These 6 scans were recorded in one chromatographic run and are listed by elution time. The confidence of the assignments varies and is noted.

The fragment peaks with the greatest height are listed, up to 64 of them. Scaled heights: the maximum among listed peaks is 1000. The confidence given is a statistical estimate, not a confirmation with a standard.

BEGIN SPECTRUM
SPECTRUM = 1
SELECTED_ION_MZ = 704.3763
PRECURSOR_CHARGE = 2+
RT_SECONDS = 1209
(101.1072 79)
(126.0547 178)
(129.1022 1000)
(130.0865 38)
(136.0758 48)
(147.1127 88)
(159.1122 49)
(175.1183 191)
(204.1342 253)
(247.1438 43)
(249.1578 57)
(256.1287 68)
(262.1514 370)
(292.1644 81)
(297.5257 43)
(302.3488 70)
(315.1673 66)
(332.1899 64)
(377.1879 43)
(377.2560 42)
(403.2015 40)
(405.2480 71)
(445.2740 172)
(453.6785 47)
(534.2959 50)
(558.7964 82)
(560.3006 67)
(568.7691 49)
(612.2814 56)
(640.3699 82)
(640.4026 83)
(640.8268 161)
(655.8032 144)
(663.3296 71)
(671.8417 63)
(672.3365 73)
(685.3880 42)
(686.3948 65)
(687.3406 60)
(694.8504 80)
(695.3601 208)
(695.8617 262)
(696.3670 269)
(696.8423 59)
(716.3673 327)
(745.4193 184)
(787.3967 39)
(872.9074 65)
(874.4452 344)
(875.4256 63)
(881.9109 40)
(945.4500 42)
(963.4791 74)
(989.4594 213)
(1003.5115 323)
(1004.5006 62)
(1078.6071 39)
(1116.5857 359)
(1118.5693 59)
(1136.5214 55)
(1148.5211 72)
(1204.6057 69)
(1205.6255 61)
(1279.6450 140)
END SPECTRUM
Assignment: unassigned

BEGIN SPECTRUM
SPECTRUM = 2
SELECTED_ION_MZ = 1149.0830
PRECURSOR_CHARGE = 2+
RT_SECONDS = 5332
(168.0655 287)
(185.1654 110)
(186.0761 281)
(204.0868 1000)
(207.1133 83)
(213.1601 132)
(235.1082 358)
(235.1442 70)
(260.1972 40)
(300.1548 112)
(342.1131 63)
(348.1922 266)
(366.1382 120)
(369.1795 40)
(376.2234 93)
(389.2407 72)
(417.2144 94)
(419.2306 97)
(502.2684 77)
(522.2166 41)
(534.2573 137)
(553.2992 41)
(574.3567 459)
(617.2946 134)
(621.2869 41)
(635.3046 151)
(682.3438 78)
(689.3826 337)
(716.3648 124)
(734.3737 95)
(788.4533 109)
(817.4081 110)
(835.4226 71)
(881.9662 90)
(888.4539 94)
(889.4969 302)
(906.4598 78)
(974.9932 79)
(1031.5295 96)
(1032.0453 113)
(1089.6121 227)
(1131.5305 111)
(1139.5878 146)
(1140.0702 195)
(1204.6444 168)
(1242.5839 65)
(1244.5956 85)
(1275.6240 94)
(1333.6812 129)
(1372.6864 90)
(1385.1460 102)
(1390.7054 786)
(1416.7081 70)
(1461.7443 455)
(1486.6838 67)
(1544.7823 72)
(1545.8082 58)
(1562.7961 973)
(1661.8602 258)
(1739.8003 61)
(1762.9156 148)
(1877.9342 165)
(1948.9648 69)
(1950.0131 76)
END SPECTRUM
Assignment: YALADTVTAGEDSITVDGKEIK at M+1 (prob. 0.99)
Residues whose order the peaks leave open: Y1-A2, S13-I14, G18-K19, I21-K22
Identified fragments:
m/z 207.1133: a(2)
m/z 235.1082: b(2)
m/z 260.1972: y(2)
m/z 300.1548: internal-LAD
m/z 348.1922: b(3)
m/z 389.2407: y(3)
m/z 419.2306: b(4)
m/z 534.2573: b(5)
m/z 574.3567: y(5)
m/z 617.2946: b(6)-H2O
m/z 635.3046: b(6)
m/z 689.3826: y(6)
m/z 716.3648: b(7)-H2O
m/z 734.3737: b(7)
m/z 788.4533: y(7)
m/z 817.4081: b(8)-H2O
m/z 835.4226: b(8)
m/z 881.9662: y(17)^2+
m/z 888.4539: b(9)-H2O
m/z 889.4969: y(8)
m/z 906.4598: b(9)
m/z 974.9932: y(19)^2+
m/z 1031.5295: y(20)^2+
m/z 1089.6121: y(10)
m/z 1139.5878: parent-H2O^2+
m/z 1140.0702: parent-NH3^2+
m/z 1204.6444: y(11)
m/z 1333.6812: y(12)
m/z 1372.6864: y(13)-H2O
m/z 1390.7054: y(13)
m/z 1461.7443: y(14)
m/z 1544.7823: y(15)-H2O
m/z 1562.7961: y(15)
m/z 1661.8602: y(16)
m/z 1762.9156: y(17)
m/z 1877.9342: y(18)
m/z 1948.9648: y(19)

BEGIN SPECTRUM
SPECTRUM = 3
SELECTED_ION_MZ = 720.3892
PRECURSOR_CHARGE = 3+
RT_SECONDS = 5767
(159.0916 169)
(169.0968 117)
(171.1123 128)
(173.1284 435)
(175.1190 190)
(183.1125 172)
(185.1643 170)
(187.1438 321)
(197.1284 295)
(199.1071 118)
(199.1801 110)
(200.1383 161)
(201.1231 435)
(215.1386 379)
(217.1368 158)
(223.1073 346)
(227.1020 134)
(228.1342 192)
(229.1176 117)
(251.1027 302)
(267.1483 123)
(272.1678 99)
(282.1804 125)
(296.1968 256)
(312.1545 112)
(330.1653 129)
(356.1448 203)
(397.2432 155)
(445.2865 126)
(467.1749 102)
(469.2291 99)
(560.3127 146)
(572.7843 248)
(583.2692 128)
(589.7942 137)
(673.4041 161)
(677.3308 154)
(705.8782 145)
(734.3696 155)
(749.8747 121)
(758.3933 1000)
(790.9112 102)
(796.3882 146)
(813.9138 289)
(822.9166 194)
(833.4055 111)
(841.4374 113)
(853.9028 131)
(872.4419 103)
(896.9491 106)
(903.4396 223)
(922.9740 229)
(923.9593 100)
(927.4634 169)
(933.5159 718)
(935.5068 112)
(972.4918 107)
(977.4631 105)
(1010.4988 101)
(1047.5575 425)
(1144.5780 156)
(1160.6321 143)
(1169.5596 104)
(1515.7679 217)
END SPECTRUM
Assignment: LTVTVEPEELNPYLDAARK at M+1 (prob. 0.99)
Residues whose order the peaks leave open: L1-T2, P7-E9, P12-Y13, A16-K19
Identified fragments:
m/z 173.1284: internal-TV-CO
m/z 183.1125: internal-TV-H2O
m/z 187.1438: a(2)
m/z 197.1284: b(2)-H2O
m/z 199.1071: internal-EP-CO
m/z 200.1383: internal-LN-CO
m/z 201.1231: internal-TV
m/z 215.1386: b(2)
m/z 227.1020: internal-EP
m/z 228.1342: internal-LN
m/z 229.1176: internal-VE
m/z 296.1968: b(3)-H2O
m/z 312.1545: internal-TVE-H2O
m/z 330.1653: internal-TVE
m/z 356.1448: internal-EPE
m/z 397.2432: b(4)-H2O
m/z 445.2865: y(4)
m/z 469.2291: internal-PEEL
m/z 560.3127: y(5)
m/z 583.2692: internal-PEELN
m/z 673.4041: y(6)
m/z 749.8747: y(13)-NH3^2+
m/z 758.3933: y(13)^2+
m/z 813.9138: y(14)-H2O^2+
m/z 822.9166: y(14)^2+
m/z 872.4419: y(15)^2+
m/z 922.9740: y(16)^2+
m/z 933.5159: y(8)
m/z 972.4918: y(17)^2+
m/z 1047.5575: y(9)
m/z 1160.6321: y(10)
m/z 1515.7679: y(13)

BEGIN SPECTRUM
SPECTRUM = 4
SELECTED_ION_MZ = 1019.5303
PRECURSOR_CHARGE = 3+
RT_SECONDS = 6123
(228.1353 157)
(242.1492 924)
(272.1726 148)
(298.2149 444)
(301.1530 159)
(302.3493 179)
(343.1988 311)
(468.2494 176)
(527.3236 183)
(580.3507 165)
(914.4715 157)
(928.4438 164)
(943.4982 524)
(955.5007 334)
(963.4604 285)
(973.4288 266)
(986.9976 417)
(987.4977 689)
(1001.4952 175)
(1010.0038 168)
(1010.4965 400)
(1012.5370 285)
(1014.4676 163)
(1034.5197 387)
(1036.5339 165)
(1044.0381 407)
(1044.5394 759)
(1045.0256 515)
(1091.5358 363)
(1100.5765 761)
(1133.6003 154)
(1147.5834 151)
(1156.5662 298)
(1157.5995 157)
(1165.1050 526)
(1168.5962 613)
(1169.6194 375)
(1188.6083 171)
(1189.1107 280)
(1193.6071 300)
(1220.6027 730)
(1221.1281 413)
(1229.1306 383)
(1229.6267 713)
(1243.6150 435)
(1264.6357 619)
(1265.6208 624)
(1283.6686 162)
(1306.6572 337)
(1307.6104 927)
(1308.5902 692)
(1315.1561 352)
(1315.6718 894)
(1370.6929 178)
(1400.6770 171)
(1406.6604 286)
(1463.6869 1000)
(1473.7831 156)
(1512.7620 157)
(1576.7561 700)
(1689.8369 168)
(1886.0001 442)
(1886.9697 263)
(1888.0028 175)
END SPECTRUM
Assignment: AILQTAQELNSPVILGVSEGAGKYM(+15.99)TGYK at M+2 (prob. 0.95)
Residues whose order the peaks leave open: A1-L3, P12-V13, S18-E19, G22-M25, T26-K29
Identified fragments:
m/z 228.1353: internal-LN
m/z 242.1492: internal-LQ
m/z 298.2149: b(3)
m/z 301.1530: internal-QTA
m/z 343.1988: internal-LQT
m/z 468.2494: y(4)
m/z 527.3236: b(5)
m/z 580.3507: b(6)-H2O
m/z 943.4982: y(18)^2+
m/z 963.4604: y(8)
m/z 986.9976: y(19)^2+
m/z 987.4977: y(19)^2+ M+1
m/z 1034.5197: y(9)
m/z 1044.0381: y(20)^2+
m/z 1044.5394: y(20)^2+ M+1
m/z 1091.5358: y(10)
m/z 1100.5765: y(21)^2+
m/z 1156.5662: y(22)-NH3^2+
m/z 1165.1050: y(22)^2+
m/z 1169.6194: b(11)
m/z 1220.6027: y(23)-NH3^2+
m/z 1229.1306: y(23)^2+
m/z 1229.6267: y(23)^2+ M+1
m/z 1264.6357: y(24)^2+
m/z 1306.6572: y(25)-NH3^2+
m/z 1307.6104: y(12)
m/z 1315.1561: y(25)^2+
m/z 1370.6929: y(26)-NH3^2+
m/z 1406.6604: y(13)
m/z 1463.6869: y(14)
m/z 1576.7561: y(15)
m/z 1689.8369: y(16)
m/z 1886.0001: y(18)

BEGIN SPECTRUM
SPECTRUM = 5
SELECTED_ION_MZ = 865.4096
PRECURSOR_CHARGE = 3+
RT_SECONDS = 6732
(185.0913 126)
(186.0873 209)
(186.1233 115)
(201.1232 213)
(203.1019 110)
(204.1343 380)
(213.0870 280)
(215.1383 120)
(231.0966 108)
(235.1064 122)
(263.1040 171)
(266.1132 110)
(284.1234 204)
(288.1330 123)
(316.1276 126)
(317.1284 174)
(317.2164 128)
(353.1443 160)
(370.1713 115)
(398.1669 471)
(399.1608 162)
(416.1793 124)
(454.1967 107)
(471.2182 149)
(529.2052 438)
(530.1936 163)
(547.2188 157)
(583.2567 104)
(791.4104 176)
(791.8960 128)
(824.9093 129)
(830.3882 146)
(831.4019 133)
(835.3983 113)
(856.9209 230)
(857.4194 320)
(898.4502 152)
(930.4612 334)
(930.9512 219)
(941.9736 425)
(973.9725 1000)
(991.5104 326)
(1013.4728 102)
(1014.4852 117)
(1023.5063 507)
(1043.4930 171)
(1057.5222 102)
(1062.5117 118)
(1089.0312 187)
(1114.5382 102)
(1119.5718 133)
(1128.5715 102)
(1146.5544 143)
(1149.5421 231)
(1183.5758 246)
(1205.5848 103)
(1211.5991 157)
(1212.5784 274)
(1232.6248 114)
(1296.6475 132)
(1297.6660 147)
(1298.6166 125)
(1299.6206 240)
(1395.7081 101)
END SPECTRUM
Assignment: ETANMVSFMADVIGIRDDM(+15.99)YIGK at M+2 (prob. 0.99)
Residues whose order the peaks leave open: E1-T2, A3-N4, A10-D11, G14-I15, R16-Y20, G22-K23
Identified fragments:
m/z 186.0873: internal-AN
m/z 186.1233: y(2)-H2O
m/z 203.1019: a(2)
m/z 204.1343: y(2)
m/z 213.0870: b(2)-H2O
m/z 231.0966: b(2)
m/z 235.1064: internal-SF
m/z 284.1234: b(3)-H2O
m/z 317.1284: internal-ANM
m/z 317.2164: y(3)
m/z 398.1669: b(4)-H2O
m/z 416.1793: b(4)
m/z 529.2052: b(5)-H2O
m/z 530.1936: b(5)-NH3
m/z 547.2188: b(5)
m/z 791.4104: y(14)^2+
m/z 856.9209: y(15)^2+
m/z 857.4194: y(15)^2+ M+1
m/z 930.4612: y(16)^2+
m/z 941.9736: y(17)-CH4SO^2+
m/z 973.9725: y(17)^2+
m/z 991.5104: y(18)-CH4SO^2+
m/z 1013.4728: y(8)
m/z 1014.4852: y(18)-H2O^2+
m/z 1023.5063: y(18)^2+
m/z 1089.0312: y(19)^2+
m/z 1183.5758: y(10)
m/z 1296.6475: y(11)
m/z 1395.7081: y(12)

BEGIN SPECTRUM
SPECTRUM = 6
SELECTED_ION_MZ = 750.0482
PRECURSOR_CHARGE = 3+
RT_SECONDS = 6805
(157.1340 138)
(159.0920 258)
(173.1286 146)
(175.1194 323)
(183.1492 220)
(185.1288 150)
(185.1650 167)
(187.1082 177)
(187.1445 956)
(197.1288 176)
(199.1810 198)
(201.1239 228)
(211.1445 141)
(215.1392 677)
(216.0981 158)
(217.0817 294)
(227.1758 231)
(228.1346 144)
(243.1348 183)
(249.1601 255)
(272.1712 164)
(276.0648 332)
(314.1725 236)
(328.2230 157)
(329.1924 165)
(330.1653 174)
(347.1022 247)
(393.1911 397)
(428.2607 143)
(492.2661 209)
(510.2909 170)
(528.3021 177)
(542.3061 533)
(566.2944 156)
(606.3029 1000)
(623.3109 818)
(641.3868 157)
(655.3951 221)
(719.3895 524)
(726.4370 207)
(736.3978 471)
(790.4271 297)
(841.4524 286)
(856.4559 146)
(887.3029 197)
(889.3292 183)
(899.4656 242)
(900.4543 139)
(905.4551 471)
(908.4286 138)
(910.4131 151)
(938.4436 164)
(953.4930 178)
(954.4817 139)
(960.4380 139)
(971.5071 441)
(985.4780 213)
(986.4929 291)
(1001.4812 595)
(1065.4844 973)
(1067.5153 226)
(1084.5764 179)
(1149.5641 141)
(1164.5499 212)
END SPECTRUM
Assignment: TILEALNTDLVC(+57.02)DAINTAMR(+14.02) (prob. 0.40)
Identified fragments:
m/z 187.1445: a(2)
m/z 197.1288: b(2)-H2O
m/z 215.1392: b(2)
m/z 314.1725: internal-LEA
m/z 328.2230: b(3)
m/z 330.1653: internal-TDL
m/z 347.1022: internal-C(+57.02)DA
m/z 492.2661: y(4)
m/z 510.2909: b(5)-H2O
m/z 528.3021: b(5)
m/z 606.3029: y(5)
m/z 641.3868: b(6)
m/z 719.3895: y(6)
m/z 790.4271: y(7)
m/z 905.4551: y(8)
m/z 953.4930: b(9)-H2O
m/z 954.4817: b(9)-NH3
m/z 971.5071: b(9)
m/z 1065.4844: y(9)
m/z 1084.5764: b(10)
m/z 1164.5499: y(10)

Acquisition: For digestion, trypsin was used.